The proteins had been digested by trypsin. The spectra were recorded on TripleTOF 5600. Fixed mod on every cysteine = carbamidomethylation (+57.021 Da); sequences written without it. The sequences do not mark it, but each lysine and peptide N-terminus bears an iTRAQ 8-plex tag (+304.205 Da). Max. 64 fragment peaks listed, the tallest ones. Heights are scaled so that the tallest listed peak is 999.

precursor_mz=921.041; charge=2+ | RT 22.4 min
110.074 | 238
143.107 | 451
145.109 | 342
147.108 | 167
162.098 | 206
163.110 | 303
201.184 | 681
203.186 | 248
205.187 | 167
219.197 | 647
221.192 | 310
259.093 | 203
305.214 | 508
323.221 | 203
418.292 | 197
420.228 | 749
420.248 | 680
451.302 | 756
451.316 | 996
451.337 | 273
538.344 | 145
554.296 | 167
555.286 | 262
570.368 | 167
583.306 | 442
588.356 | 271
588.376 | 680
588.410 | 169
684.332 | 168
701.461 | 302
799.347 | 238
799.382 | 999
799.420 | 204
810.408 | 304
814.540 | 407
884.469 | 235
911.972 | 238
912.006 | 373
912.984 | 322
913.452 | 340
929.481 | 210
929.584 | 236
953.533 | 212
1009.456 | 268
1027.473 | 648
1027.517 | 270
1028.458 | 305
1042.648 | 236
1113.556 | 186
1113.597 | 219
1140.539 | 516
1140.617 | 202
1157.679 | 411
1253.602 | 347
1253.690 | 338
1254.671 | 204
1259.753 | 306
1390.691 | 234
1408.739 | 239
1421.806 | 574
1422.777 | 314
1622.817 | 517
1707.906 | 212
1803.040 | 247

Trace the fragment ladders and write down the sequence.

Precursor record: m/z 921.041 | charge 2+ | neutral mass 1840.067 Da.

y ladder, starting at 19.018 for water plus a proton, read from the C-terminus:
y1 451.316: +432.298 = K(+304.21)
y2 588.376: +137.060 = H
y3 701.461: +113.085 = L/I
y4 814.540: +113.079 = L/I
y5 929.584: +115.044 = D
y7 1157.679: +228.095 = a mass that would fit D + L/I, or E + V, or M + P, or N + N
y9 1421.806: +264.127 = a mass that would fit T + Y
MH+ - last y ion: 419.27 = D with the terminal +304.21

b ions: N-terminus first, starting mass one proton (1.007):
b2 583.306: +582.299 = a mass that would fit D + Y, or F + M, or M + M(+15.99), after taking off the terminal +304.21
b4 799.382: +216.076 = a mass that would fit D + T, or E + S
b6 1027.473: +228.091 = a mass that would fit M + P, or N + N
b ion 1390.691: +363.218 = residues not identified by this step
How far from the last b ion to MH+ minus water? 432.37 = K(+304.21)

From b 583.306, y 1421.806 and the neutral mass: 163.03 = Y
From b 583.306, y 1157.679 and the neutral mass: 101.10 = T
From b 799.382, y 1157.679 and the neutral mass: 114.98 = D
From b 799.382, y 929.584 and the neutral mass: 113.12 = L/I

Result: DYTDIDLLHK, 1840.019 Da (calculated). The steps do not tell L from I, so the letters chosen there are not shown by the ladders.

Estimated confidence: very high, 99%
Matched peaks:
- 799.382: b4
- 451.316: y1
- 588.376: y2
- 1027.473: b6
- 1421.806: y9
- 305.214: cleaved tag
- 583.306: b2
- 1157.679: y7
- 814.540: y4
- 912.006: prec-H2O(2+)
- 701.461: y3
- 110.074: imm H
- 929.584: y5
- 1042.648: y6
- 1390.691: b9
- 570.368: y2-H2O